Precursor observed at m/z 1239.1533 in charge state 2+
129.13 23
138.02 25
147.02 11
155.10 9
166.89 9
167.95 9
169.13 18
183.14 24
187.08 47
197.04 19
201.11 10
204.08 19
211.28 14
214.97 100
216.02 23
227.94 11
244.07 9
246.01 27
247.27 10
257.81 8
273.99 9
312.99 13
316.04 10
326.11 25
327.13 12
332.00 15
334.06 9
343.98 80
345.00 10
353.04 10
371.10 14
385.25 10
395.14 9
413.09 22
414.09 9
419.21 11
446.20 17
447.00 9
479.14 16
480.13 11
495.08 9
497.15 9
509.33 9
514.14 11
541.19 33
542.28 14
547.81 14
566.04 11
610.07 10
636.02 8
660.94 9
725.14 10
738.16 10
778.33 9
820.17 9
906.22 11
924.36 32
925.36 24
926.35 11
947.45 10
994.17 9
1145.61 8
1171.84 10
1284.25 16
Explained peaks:
ion	m/z
y1	147.02
a2	187.08
b2-H2O	197.04
b2	214.97
y2-H2O	227.94
y2	246.01
a3	316.04
b3	343.98
y4	446.20
y8	924.36
y8 isotope	925.36
Suggested sequence: DVEIPLDSKPVSSWPAYFSIVK (prob. 90%)
Modifications: none; Error: +1.2 ppm; Protein match: Laminin subunit alpha-4 (LAMA4, Q16363); Residues: 914-935; Order taken from the database: D1-V2, I4-W14, P15-F18, S19-I20

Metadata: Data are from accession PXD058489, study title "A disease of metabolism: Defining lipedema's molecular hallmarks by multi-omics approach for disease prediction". The sample is from Homo sapiens. Experimental condition: run type: fraction series; material: subcutaneous adipose tissue; fraction: gel slice 1. Protease for the digest: trypsin. Which instrument? Orbitrap Fusion Lumos. Fragment tolerance: 0.5 m/z.